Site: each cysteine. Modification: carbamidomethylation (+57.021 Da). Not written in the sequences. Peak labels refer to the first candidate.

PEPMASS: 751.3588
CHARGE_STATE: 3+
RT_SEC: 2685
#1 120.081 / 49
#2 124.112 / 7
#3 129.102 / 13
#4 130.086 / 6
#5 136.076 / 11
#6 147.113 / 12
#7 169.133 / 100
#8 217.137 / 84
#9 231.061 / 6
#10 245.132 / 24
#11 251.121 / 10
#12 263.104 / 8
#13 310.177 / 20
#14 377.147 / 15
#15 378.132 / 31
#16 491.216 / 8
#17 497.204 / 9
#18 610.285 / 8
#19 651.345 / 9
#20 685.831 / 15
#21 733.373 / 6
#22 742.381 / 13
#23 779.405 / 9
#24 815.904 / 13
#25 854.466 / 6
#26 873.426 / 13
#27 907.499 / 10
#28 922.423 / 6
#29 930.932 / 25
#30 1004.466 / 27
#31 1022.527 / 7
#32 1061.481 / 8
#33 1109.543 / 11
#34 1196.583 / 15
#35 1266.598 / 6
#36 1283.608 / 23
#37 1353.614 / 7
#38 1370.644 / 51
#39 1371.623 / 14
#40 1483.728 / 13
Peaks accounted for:
147.113: y1+
310.177: y2+
651.345: y5+
779.405: y6+
907.499: y7+
1022.527: y8+
1109.543: y9+
1196.583: y10+
1283.608: y11+
1370.644: y12+
685.831: y12++
1483.728: y13+
742.381: y13++
815.904: y14++
873.426: y15++
930.932: y16++
1004.466: y17++
245.132: b2+
129.102: y1-H2O+
130.086: y1-NH3+
1266.598: y11-NH3+
1353.614: y12-NH3+
733.373: y13-H2O++
922.423: y16-NH3++
1061.481: y18-NH3++
217.137: a2+
231.061: internal-N[Deamidated]D
263.104: internal-FN[Deamidated]
378.132: internal-FN[Deamidated]D
491.216: internal-N[Deamidated]DFL
120.081: imm. F
136.076: imm. Y
Top candidate: LMFN[Deamidated]DFLSSSSDKQNNLYK
How sure: 98%
Molecular formula: C99H150N24O34S
Calculated monoisotopic mass: 2251.0467 Da
Precursor error: +3.5 ppm
Intensity explained: 77%
Bond coverage: 15 of 18
Protein: Hydroxymethylglutaryl-CoA synthase, mitochondrial (Hmgcs2, P54869)
Protein positions: 315-333
Taxon: Mus musculus
Precursor neutral mass: 2251.055 Da
Order not shown by the fragments: L1-M2, N15-L17

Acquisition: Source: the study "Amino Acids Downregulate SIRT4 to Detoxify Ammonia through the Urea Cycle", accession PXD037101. Source species: Mus musculus. The digest was prepared with trypsin. Peptides were fragmented with HCD and the spectra were recorded on Orbitrap Fusion Lumos.